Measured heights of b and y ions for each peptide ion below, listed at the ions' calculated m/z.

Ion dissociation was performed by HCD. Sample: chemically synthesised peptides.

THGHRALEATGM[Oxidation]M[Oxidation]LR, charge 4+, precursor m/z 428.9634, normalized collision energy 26
175.119 (35) [y1]
218.123 (5) [y3 2+]
239.114 (62) [b2]
288.203 (53) [y2]
291.641 (22) [y4 2+]
301.491 (11) [b8 3+]
320.151 (14) [y5 2+]
325.170 (3) [b9 3+]
330.670 (5) [b6 2+]
370.675 (10) [y6 2+]
387.212 (13) [b7 2+]
435.238 (86) [y3]
451.733 (99) [b8 2+]
487.252 (98) [b9 2+]
537.776 (22) [b10 2+]
566.286 (100) [b11 2+]
582.274 (28) [y4]
589.295 (4) [b5]
639.295 (43) [y5]
639.804 (18) [b12 2+]
902.459 (9) [b8]

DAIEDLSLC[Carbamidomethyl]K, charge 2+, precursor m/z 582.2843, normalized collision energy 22
147.113 (10) [y1]
187.071 (31) [b2]
300.155 (47) [b3]
307.143 (12) [y2]
420.228 (8) [y3]
429.198 (15) [b4]
489.252 (71) [y8 2+]
507.260 (29) [y4]
524.771 (3) [y9 2+]
544.225 (9) [b5]
620.344 (15) [y5]
657.309 (11) [b6]
735.371 (46) [y6]
744.341 (5) [b7]
864.413 (100) [y7]
977.497 (21) [y8]
1017.456 (2) [b9]

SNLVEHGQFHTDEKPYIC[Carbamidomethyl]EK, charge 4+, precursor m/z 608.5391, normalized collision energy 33
147.113 (9) [y1]
202.082 (100) [b2]
276.155 (6) [y2]
315.166 (30) [b3]
405.197 (32) [y6 2+]
414.235 (3) [b4]
436.186 (25) [y3]
469.244 (5) [y7 2+]
473.891 (3) [y11 3+]
522.913 (1) [y12 3+]
533.766 (10) [y8 2+]
543.277 (1) [b5]
549.270 (16) [y4]
575.275 (2) [b10 2+]
584.607 (4) [y14 3+]
591.279 (4) [y9 2+]
630.293 (39) [y15 3+]
641.803 (13) [y10 2+]
673.307 (24) [y16 3+]
680.336 (2) [b6]
683.313 (6) [b12 2+]
706.330 (28) [y17 3+]
710.332 (15) [y11 2+]
712.333 (15) [y5]
744.025 (23) [y18 3+]
747.834 (2) [b13 2+]
782.039 (3) [y19 3+]
783.867 (6) [y12 2+]
809.386 (62) [y6]
811.882 (3) [b14 2+]
847.896 (2) [y13 2+]
865.416 (2) [b8]
876.406 (20) [y14 2+]
937.481 (3) [y7]
944.936 (7) [y15 2+]
1009.457 (5) [y16 2+]
1012.485 (2) [b9]
1066.524 (4) [y8]
1181.551 (5) [y9]
1282.598 (3) [y10]